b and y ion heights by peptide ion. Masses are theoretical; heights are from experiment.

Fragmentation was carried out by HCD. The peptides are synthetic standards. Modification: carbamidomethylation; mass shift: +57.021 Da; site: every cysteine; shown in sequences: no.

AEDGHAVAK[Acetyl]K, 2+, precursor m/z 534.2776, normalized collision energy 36
147.113  65 y1, 201.087  42 b2, 317.218  54 y2, 348.214  46 y6 2+
376.724  15 y7 2+, 388.255  42 y3, 434.238  44 y8 2+, 487.324  48 y4
510.194  19 b5, 558.361  100 y5, 581.231  42 b6, 680.300  47 b7
695.420  15 y6, 751.337  18 b8, 867.468  41 y8

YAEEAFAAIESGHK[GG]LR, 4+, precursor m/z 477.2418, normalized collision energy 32
175.119  32 y1, 235.108  40 b2, 288.203  32 y2, 314.170  8 y7 3+
334.204  31 y4 2+, 351.865  5 y8 3+, 362.714  19 y5 2+, 364.150  39 b3
399.223  5 y10 3+, 406.230  75 y6 2+, 470.752  97 y7 2+, 493.193  36 b4
527.294  94 y8 2+, 530.341  61 y3, 562.812  93 y9 2+, 564.230  59 b5
598.331  57 y10 2+, 667.400  34 y4, 671.865  7 y11 2+, 711.298  24 b6
724.421  47 y5, 782.336  6 b7, 811.453  100 y6, 940.496  80 y7
1053.580  8 y8

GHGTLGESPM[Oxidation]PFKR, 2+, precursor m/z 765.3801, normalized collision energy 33
175.119  23 y1, 195.088  100 b2, 252.109  28 b3, 303.214  4 y2
353.157  21 b4, 466.241  22 b5, 523.262  5 b6, 547.335  22 y4
652.305  9 b7, 668.340  7 y12 2+, 736.869  6 y13 2+, 739.337  14 b8
791.423  12 y6, 878.455  17 y7, 1007.498  6 y8, 1064.519  29 y9
1177.603  11 y10, 1278.651  5 y11, 1335.673  19 y12

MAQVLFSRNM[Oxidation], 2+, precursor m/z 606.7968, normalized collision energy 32
166.053  11 y1, 203.085  23 b2, 280.096  5 y2, 331.143  86 b3
335.652  2 y5 2+, 392.195  2 y6 2+, 430.212  20 b4, 436.197  9 y3
523.229  46 y4, 543.296  4 b5, 670.298  92 y5, 783.382  100 y6
882.450  48 y7, 933.497  3 b8, 1010.509  9 y8, 1047.540  2 b9
1081.546  5 y9

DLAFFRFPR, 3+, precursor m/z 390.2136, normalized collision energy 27
175.119  1 y1, 229.118  4 b2, 272.172  1 y2, 361.708  4 y5 2+
419.240  2 y3, 435.243  18 y6 2+, 470.761  100 y7 2+, 527.303  3 y8 2+

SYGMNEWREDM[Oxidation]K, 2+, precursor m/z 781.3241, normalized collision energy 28
147.113  17 y1, 251.103  21 b2, 294.148  100 y2, 308.124  66 b3
409.175  3 y3, 538.218  3 y4, 562.245  14 y8 2+, 627.766  7 y9 2+
656.276  90 y10 2+, 694.319  17 y5, 708.271  3 b11 2+, 737.808  21 y11 2+
880.398  34 y6, 1009.441  21 y7, 1024.431  10 b8, 1123.484  34 y8
1153.473  14 b9, 1268.500  93 b10, 1311.546  34 y10

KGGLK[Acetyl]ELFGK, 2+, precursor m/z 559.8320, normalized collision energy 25
147.113  12 y1, 186.124  10 b2, 204.134  31 y2, 351.203  17 y3
356.229  2 b4, 464.287  12 y4, 495.785  6 y9 2+, 526.335  2 b5
593.329  7 y5, 655.377  13 b6, 763.435  11 y6, 768.461  21 b7
915.530  37 b8, 933.540  13 y8, 972.551  26 b9, 990.562  100 y9